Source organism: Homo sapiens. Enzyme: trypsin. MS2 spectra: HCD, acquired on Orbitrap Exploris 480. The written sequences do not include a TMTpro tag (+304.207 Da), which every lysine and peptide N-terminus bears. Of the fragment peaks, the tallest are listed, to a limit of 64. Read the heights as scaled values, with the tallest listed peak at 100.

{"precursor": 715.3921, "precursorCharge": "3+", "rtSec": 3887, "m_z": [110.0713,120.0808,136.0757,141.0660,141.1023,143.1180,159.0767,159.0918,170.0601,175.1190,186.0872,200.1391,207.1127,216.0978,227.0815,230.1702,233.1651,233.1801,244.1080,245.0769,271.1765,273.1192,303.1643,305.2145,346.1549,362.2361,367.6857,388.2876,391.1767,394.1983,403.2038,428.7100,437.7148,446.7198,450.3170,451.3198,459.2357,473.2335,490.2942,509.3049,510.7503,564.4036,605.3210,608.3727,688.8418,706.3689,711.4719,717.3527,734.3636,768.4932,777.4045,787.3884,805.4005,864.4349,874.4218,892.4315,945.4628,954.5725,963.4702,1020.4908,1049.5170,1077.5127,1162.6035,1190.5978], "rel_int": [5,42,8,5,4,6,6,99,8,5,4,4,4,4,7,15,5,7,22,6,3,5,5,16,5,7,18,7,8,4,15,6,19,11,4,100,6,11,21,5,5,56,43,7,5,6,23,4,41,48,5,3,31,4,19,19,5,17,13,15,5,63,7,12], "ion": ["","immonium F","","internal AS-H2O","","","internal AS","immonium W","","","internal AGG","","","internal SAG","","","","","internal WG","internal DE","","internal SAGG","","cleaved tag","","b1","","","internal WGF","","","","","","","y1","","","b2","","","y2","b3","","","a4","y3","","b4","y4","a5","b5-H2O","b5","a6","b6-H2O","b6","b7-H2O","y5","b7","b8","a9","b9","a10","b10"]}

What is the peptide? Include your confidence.
GQDEASAGGIWGFIK
Assignment confidence: 0.99

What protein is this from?
Protein PRRC1 (PRRC1, Q96M27), residues 204 to 218.

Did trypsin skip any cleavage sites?
None.

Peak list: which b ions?
b1, b2, b3, b4, b5, b6, b7, b8, b9 and b10.